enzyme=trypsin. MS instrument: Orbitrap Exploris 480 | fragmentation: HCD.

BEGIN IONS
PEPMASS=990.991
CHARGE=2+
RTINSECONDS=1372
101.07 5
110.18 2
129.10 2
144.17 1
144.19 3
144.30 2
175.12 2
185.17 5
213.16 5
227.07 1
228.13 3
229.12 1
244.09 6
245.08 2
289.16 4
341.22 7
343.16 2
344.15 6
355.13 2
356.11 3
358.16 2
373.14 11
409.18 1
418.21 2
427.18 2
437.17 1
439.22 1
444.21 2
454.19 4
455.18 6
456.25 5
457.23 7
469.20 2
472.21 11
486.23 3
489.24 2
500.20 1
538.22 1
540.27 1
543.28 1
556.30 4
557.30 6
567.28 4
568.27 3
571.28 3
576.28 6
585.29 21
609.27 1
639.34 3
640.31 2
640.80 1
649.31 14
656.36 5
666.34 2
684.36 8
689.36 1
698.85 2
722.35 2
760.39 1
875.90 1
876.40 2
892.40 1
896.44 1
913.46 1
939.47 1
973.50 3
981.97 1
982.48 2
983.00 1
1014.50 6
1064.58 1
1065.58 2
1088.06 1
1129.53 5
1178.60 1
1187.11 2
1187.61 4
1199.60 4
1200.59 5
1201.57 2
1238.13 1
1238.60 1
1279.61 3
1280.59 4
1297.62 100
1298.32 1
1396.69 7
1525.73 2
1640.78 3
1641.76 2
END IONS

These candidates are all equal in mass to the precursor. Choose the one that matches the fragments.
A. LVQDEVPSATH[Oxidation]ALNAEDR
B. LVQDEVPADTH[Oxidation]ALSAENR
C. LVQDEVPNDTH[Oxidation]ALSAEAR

Which one? B, LVQDEVPADTH[Oxidation]ALSAENR. b and y ion matches: 14 for A, 21 for B and 12 for C.

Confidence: probable
Interpreted peaks:
- immonium Q, 101.07
- y1, 175.12
- a2, 185.17
- b2, 213.16
- internal DE-H2O, 227.07
- internal VQ, 228.13
- internal EV, 229.12
- internal QD, 244.09
- internal DE, 245.08
- y2, 289.16
- b3, 341.22
- internal VQD, 343.16
- internal DEV, 344.15
- internal QDE-H2O, 355.13
- internal QDE, 373.14
- y3, 418.21
- b4-NH3, 439.22
- b4, 456.25
- internal VQDE, 472.21
- y4, 489.24
- a5, 557.30
- b5-H2O, 567.28
- b5-NH3, 568.27
- y5, 576.28
- b5, 585.29
- internal PADTH[Oxidation]A, 609.27
- y12-H2O++, 640.31
- y12-NH3++, 640.80
- y12++, 649.31
- a6, 656.36
- b6-H2O, 666.34
- b6, 684.36
- y6, 689.36
- y13++, 698.85
- y7, 760.39
- y16-H2O++, 875.90
- y16-NH3++, 876.40
- y8, 913.46
- p-NH3++, 982.48
- y9, 1014.50
- y10, 1129.53
- y12-H2O, 1279.61
- y12-NH3, 1280.59
- y12, 1297.62
- y13, 1396.69
- y14, 1525.73
- y15, 1640.78